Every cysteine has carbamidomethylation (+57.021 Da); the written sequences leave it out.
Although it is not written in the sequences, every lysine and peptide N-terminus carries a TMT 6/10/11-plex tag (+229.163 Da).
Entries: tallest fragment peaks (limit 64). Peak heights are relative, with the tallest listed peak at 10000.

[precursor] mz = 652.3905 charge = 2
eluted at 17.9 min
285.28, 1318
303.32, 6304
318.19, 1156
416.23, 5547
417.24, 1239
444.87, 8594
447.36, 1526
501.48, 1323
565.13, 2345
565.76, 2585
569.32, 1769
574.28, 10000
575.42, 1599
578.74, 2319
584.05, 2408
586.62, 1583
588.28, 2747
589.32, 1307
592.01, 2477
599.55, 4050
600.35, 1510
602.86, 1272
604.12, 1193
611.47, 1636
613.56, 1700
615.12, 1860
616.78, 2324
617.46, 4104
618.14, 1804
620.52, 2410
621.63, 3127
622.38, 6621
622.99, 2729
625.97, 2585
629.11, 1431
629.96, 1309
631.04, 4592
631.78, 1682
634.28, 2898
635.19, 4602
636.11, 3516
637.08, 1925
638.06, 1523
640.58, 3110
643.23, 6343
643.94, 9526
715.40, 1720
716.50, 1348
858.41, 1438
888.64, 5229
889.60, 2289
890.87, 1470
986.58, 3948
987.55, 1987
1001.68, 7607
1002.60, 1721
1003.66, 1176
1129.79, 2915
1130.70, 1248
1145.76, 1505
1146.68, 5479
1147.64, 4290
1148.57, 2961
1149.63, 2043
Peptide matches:
1. ADKVEQR: moderate, 70%
Neutral mass: 1302.766 Da
Peak identities: 444.87: y5²⁺, 1001.68: b5, 643.23: precursor-H2O²⁺, 303.32: y2, 416.23: b2, 888.64: y5, 1129.79: b6, 889.60: y5 M+1, 1002.60: b5 M+1, 285.28: y2-H2O, 1130.70: b6 M+1, 417.24: b2 M+1

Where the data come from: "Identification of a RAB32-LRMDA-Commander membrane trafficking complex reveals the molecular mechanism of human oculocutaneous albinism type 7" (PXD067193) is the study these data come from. This sample is of Homo sapiens origin. Conditions of this sample: material: GFP-trap pulldown from cultured cells; treatment: GFP-trap pull-down; method: TMT 10plex, high-pH fractionated, SPS-MS3, Proteome Discoverer result file. The digesting enzyme was trypsin. Fragmentation mode: CID. The fragment scans are low resolution (about ±0.5 m/z).